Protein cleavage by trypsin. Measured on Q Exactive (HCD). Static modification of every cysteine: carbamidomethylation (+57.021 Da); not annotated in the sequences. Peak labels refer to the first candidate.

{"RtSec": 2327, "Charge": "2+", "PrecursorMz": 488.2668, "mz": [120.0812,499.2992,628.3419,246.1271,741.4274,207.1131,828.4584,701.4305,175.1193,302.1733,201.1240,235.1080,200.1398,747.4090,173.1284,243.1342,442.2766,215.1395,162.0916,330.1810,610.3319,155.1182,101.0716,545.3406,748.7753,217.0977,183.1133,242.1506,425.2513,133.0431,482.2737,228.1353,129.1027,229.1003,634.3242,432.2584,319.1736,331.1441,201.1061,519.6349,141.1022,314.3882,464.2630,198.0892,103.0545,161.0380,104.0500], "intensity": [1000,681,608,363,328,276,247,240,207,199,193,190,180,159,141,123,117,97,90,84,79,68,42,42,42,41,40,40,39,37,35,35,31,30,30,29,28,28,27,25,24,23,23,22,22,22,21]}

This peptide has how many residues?
The peptide is 9 residues long.

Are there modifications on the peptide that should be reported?
Negative.

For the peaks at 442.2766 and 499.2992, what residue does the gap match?
The match is glycine (G): gap 57.0226, residue mass 57.0215.

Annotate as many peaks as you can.
120.0812 imm. F | 499.2992 y5 | 628.3419 y6 | 741.4274 y7 | 207.1131 a2 | 828.4584 y8 | 175.1193 y1 | 201.1240 internal-SI | 235.1080 b2 | 173.1284 internal-SI-CO | 243.1342 internal-IE | 442.2766 y4 | 215.1395 internal-IE-CO | 330.1810 b3-H2O | 610.3319 y6-H2O | 217.0977 b2-H2O | 183.1133 internal-SI-H2O | 425.2513 y4-NH3 | 482.2737 y5-NH3

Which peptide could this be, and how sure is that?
{"FSIEGPGLR": "99%"}

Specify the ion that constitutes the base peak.
That's imm. F at m/z 120.0812, in other words the immonium ion of phenylalanine.

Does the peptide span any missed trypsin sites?
No missed sites.

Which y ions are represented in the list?
y1, y4, y5, y6, y7 and y8.

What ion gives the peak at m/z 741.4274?
The peak at m/z 741.4274 is y7: the last 7 residues (IEGPGLR), charge 1+.